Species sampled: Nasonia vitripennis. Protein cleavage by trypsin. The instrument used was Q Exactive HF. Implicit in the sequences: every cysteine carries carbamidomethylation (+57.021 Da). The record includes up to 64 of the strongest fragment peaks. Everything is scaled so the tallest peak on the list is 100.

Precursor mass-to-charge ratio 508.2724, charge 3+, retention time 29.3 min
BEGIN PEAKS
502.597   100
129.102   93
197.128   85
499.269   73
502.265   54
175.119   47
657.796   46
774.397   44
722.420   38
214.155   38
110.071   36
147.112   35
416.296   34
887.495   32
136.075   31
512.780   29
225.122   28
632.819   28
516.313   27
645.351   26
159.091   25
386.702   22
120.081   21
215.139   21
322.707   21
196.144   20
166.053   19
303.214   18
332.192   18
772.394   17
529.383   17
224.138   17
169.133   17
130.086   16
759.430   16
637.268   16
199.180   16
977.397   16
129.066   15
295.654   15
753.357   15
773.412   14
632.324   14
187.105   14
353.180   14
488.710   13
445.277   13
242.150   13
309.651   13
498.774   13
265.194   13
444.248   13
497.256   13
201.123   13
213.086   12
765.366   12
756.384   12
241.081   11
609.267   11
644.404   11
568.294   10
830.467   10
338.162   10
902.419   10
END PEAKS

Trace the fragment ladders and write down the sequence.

The precursor at m/z 508.2724 with charge 3+ has a neutral mass of 1521.795 Da.

The y ladder begins at 19.018 (water plus a proton) and is read from the C-terminus:
y1 175.119: +156.101 = R
y2 303.214: +128.095 = K
y3 416.296: +113.082 = L/I
y4 529.383: +113.087 = L/I
y5 644.404: +115.021 = D
y6 759.430: +115.026 = D
y7 830.467: +71.037 = A
y8 887.495: +57.028 = G
Between the last y ion and the whole peptide (MH+): 635.31 = residues not identified by this step

From these steps alone: (635.31 Da)GADDLLKR. Read L as L or I.

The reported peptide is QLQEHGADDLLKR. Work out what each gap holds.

635.31 Da is QLQEH, whose residues add up to 635.303.
Its calculated mass is 1521.790 Da, and the precursor gives 1521.795.

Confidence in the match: very high
Fragment annotation: y1 at 175.12, y2 at 303.21, y3 at 416.30, y4 at 529.38, y4^2 at 265.19, y5 at 644.40, y5^2 at 322.71, y6 at 759.43, y7 at 830.47, y8 at 887.50, y8^2 at 444.25, y9^2 at 512.78, b2 at 242.15, y10-H2O^2 at 568.29, y11-H2O^2 at 632.32, y11-NH3^2 at 632.82, b2-H2O at 224.14, b2-NH3 at 225.12, b3-NH3 at 353.18, b5-H2O^2 at 309.65, b6-H2O^2 at 338.16, b9-NH3 at 977.40, b9-H2O^2 at 488.71, a2 at 214.16, prec-H2O^3 at 502.27, prec-NH3^3 at 502.60, internal-GA at 129.07, H immonium at 110.07